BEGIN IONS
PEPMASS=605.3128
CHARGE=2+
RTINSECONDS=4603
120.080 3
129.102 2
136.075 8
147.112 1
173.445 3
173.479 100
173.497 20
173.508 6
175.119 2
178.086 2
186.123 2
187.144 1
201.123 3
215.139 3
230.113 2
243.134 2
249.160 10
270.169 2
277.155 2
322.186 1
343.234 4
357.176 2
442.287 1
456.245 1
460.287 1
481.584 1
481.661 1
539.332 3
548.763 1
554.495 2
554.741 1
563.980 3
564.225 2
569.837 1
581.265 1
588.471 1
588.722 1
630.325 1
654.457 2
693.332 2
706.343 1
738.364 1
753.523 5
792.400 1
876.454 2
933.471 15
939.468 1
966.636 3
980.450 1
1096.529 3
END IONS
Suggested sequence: IYGGLDMLAEK (prob. 99%)
Mods: none
Theoretical neutral mass: 1208.6111 Da
Intensity explained: 19%
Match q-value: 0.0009
Observed mass: 1208.611 Da
Order taken from the database: G4-L5, D6-E10
Peak identities: y1 at 147.112, y6 at 706.343, y8 at 876.454, y9 at 933.471, y10 at 1096.529, y10²⁺ at 548.763, b2 at 277.155, y1-H2O at 129.102, a2 at 249.160, immonium Y at 136.075
Looks chimeric with: IENVVLVVPVK, 2+, precursor 604.88. Ions: b2 at 243.134, y3 at 343.234, b3 at 357.176, b4 at 456.245, y6 at 654.457, y7 at 753.523, y9 at 966.636

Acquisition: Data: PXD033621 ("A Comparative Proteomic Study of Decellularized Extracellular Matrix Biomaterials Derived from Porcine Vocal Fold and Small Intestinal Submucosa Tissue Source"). Taxonomy: Sus scrofa. Experimental condition: material: vocal fold; treatment: decellularized. Proteins were proteolysed with trypsin. Source instrument: Orbitrap Fusion.